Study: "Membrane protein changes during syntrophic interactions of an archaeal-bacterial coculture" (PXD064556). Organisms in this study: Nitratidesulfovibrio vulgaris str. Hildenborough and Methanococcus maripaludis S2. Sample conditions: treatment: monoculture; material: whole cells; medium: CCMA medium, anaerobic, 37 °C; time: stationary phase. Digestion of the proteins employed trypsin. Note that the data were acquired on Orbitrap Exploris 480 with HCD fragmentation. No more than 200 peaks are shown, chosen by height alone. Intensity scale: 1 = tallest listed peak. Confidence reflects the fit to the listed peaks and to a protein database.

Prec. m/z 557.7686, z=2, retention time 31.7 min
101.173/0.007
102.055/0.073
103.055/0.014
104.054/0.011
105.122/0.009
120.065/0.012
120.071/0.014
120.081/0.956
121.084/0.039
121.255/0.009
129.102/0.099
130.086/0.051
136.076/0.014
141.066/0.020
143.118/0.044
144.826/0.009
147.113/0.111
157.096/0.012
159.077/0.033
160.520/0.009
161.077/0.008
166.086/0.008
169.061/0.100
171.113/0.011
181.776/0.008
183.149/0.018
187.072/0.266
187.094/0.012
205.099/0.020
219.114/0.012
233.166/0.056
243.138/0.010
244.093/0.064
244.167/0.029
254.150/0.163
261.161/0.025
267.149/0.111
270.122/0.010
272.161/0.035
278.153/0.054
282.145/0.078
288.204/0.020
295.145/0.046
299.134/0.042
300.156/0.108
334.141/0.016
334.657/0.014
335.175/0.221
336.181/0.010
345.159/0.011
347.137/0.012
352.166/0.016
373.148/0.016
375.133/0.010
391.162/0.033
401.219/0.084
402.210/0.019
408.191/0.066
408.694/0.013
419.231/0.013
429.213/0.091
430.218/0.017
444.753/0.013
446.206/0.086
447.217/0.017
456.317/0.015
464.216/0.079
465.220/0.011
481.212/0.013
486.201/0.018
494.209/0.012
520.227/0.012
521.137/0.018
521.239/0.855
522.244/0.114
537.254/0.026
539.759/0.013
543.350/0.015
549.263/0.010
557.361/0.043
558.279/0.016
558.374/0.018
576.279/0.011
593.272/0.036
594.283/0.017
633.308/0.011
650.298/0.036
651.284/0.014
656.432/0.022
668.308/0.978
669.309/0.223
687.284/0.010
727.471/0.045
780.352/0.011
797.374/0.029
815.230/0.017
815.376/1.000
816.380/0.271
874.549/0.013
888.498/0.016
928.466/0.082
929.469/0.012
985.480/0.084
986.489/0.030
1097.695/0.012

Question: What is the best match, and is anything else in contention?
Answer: EGIFFGEGMK
Probability: 0.99

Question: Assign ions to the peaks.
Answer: y1 147.11; y2 278.15; y3 335.18; y4 464.22; y5 521.24; y6 668.31; y6++ 334.66; y7 815.38; y7++ 408.19; y8 928.47; y9 985.48; b2 187.07; b3 300.16; b7 780.35; y1-H2O 129.10; y1-NH3 130.09; y4-H2O 446.21; y6-H2O 650.30; y6-NH3 651.28; b2-H2O 169.06; b3-H2O 282.15; b4-H2O 429.21; b5-H2O 576.28; b6-H2O 633.31; a1 102.06; a2 159.08; a3 272.16; internal GI-CO 143.12; internal GI 171.11; internal FG 205.10; internal IF-CO 233.17; internal GEG 244.09; internal IF 261.16; internal FF-CO 267.15; internal FF 295.15; internal FGE 334.14; internal FFG 352.17; internal GEGM 375.13; internal FGEG 391.16; internal FFGE 481.21; M immonium 104.05; F immonium 120.08; F immonium iso1 121.08; y3 iso1 336.18; y7++ iso1 408.69; b4-H2O iso1 430.22; y4 iso1 465.22; y5 iso1 522.24; y6 iso1 669.31; y7 iso1 816.38; y8 iso1 929.47; y9 iso1 986.49

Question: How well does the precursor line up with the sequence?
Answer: The calculated m/z equals 557.7655; accordingly, the error equals +5.5 ppm.

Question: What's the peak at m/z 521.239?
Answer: Peak at m/z 521.239, assigned y5: the last 5 residues (GEGMK), charge 1+.

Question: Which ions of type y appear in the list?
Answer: y1, y2, y3, y4, y5, y6, y7, y8 and y9.